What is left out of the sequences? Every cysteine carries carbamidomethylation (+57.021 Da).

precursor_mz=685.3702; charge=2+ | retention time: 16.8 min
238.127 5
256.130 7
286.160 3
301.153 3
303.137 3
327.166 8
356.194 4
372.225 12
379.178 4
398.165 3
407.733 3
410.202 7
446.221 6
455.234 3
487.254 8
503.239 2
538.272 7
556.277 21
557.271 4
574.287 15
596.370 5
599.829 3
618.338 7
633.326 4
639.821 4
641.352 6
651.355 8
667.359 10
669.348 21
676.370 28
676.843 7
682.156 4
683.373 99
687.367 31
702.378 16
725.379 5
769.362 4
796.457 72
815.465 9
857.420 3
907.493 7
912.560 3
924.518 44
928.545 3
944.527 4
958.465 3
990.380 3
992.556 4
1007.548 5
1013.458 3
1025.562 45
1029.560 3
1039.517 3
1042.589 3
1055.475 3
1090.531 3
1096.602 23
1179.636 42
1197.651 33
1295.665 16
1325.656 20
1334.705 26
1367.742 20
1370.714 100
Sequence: ATTATQLPVDGPAK (confidence 99%)
Precursor mass error: +0.7 ppm
Share of listed intensity explained: 57%
Bonds covered: 8 of 13
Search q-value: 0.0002
Order not shown by the fragments: A1-T2, P8-V9, G11-K14
Identified fragments: 256.13 -> b3-H2O, 301.15 -> internal ATQ, 327.17 -> b4-H2O, 372.23 -> y4, 446.22 -> b5, 487.25 -> y5, 556.28 -> b6-H2O, 574.29 -> b6, 676.37 -> parent-H2O++, 683.37 -> y7, 687.37 -> b7, 796.46 -> y8, 907.49 -> y9-NH3, 924.52 -> y9, 1007.55 -> y10-H2O, 1025.56 -> y10, 1096.60 -> y11, 1179.64 -> y12-H2O, 1197.65 -> y12

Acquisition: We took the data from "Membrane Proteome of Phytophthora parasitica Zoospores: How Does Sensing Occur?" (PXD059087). Sample from Phytophthora nicotianae. Sample conditions: material: zoospore cell body membrane fraction; time: zoospore stage; medium: V8 liquid medium, then 2% water agar for 7 days, zoospores released in water; extract: membrane-enriched (Mem-PER), SDS-PAGE gel band in-gel tryptic digest. The digest was prepared with trypsin. Tandem mass spectra were obtained on timsTOF Pro.